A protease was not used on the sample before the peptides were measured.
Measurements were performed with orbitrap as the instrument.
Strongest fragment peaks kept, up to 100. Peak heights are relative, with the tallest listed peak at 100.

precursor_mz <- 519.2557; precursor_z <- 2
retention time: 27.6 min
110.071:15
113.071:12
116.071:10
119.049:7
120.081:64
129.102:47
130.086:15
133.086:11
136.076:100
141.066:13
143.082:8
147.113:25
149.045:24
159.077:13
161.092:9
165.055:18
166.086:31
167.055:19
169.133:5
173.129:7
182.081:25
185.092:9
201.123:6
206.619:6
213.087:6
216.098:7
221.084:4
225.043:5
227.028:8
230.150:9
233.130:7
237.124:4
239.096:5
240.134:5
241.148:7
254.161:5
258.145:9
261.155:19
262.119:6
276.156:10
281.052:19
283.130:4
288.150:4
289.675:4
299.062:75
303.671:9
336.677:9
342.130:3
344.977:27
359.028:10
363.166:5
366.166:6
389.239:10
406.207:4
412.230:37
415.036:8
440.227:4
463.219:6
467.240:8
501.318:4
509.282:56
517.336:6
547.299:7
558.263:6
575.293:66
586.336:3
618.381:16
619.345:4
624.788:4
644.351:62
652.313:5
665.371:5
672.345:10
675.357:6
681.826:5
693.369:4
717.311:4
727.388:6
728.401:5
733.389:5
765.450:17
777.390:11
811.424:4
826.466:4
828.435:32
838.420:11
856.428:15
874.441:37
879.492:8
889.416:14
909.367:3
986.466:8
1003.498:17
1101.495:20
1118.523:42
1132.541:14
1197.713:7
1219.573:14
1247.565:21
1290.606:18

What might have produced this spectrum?
YPRTGPPSY
How sure: almost certain, 99%

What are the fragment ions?
136.076 Imm-Y, 182.081 y1, 233.130 a2, 288.150 b5++, 336.677 b6++, 366.166 y3, 412.230 int(PRTG), 463.219 y4, 509.282 int(PRTGP), 547.299 a5, 558.263 b5-NH3, 575.293 b5, 644.351 a6, 672.345 b6, 777.390 y7, 828.435 a8, 838.420 b8-H2O, 856.428 b8, 874.441 y8
Probable second peptide in the scan: GTNFTKLEK (2+, m/z 519.29): 147.113 y1, 159.077 b2, 276.156 y2, 389.239 y3, 517.336 y4, 618.381 y5, 765.450 y6, 879.492 y7